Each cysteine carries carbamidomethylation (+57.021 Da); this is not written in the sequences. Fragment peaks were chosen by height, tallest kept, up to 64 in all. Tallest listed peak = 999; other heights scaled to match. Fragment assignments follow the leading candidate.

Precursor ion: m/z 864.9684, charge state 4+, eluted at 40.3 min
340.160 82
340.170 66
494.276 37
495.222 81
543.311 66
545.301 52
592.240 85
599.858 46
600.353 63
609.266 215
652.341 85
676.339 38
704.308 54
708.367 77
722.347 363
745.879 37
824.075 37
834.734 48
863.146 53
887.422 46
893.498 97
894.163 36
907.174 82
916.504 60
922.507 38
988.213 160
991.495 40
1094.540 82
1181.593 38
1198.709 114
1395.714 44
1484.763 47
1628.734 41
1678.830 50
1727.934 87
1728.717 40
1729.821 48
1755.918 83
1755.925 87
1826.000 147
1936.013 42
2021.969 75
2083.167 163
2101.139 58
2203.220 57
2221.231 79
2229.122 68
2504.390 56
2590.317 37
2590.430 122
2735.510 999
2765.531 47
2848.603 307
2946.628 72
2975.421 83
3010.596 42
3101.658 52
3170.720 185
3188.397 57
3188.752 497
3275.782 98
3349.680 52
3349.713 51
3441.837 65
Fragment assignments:
- y20, 2221.231
- y23 +GLL, 2504.390
- y25(3+) +SS, 893.498
- y26 +G, 2735.510
- y27 +L, 2848.603
- y28(3+) +N, 988.213
- b5, 495.222
- b6 +N, 609.266
- b7 +L, 722.347
- b17, 1729.821
- y20-H2O, 2203.220
- y30-NH3, 3170.720
- b6-NH3, 592.240
- internal PQN, 340.160
Top hit: (-17.03)-QASPQNLGSSGLLHPQMSPLLHSLVGQHILSVK
Estimated confidence: low, 60%
Next best: none of these (low, 40%)

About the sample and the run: organism=Mus musculus. Proteolytic enzyme: trypsin. Which instrument and fragmentation? Q Exactive HF and CID.